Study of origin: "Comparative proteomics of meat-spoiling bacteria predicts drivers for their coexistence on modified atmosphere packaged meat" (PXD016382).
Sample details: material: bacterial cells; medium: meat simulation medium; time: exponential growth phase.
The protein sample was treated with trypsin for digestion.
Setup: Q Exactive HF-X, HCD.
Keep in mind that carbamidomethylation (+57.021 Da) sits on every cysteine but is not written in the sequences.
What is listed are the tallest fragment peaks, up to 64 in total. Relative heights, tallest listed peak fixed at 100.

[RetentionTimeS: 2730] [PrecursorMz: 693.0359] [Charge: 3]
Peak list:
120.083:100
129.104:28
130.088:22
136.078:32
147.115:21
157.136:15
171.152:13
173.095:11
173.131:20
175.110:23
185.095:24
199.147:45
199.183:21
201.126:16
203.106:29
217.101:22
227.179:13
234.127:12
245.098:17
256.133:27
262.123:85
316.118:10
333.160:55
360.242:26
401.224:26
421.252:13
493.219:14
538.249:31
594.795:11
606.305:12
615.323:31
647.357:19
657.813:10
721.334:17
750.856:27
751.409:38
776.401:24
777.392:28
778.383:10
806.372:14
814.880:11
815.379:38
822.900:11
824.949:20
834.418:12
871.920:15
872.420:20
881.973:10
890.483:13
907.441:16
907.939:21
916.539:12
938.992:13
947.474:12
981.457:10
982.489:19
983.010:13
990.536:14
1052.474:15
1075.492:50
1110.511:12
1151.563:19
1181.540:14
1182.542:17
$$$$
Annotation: 120.083 is F immonium, 751.409 is y13++, 173.131 is a2, 824.949 is y14++, 201.126 is b2, 938.992 is y16++, 916.539 is y8, 881.973 is y15++
Sequence: LSNNFTQQEVADKLNISR
Confidence: probable, 90%
Alternatives: nothing close
Molecular formula: C88H145N27O31; Calculated mass: 2076.0600 Da; Error: +12.5 ppm; Intensity explained: 16%; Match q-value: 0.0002; Precursor neutral mass: 2076.086 Da